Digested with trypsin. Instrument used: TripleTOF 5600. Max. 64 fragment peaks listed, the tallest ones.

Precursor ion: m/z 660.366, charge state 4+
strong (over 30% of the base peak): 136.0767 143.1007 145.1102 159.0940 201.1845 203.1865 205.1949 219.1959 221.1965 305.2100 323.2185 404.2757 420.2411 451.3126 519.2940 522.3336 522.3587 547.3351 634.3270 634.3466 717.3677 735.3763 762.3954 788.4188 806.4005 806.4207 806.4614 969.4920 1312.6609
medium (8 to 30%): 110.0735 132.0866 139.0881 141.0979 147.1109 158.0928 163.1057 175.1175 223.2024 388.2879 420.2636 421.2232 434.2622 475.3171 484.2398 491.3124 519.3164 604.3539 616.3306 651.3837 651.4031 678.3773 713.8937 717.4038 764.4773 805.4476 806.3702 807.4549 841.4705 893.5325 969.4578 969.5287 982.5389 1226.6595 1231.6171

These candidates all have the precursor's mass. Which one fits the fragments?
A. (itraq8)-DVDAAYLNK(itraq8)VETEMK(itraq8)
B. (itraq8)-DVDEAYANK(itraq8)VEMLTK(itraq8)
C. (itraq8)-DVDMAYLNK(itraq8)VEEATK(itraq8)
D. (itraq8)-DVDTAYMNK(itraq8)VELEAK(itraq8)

Result: D, (itraq8)-DVDTAYMNK(itraq8)VELEAK(itraq8). Ion types: b and y; matched: 4 for A, 4 for B, 5 for C and 11 for D.

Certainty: firm
Identified fragments: 136.08 [imm Y], 420.24 [b1], 451.31 [y1], 491.31 [a2], 519.32 [b2], 522.36 [y2], 616.33 [b3-18], 634.33 [b3], 651.40 [y3], 717.37 [b4-18], 735.38 [b4], 764.48 [y4], 788.42 [b5-18], 806.42 [b5], 893.53 [y5], 969.49 [b6]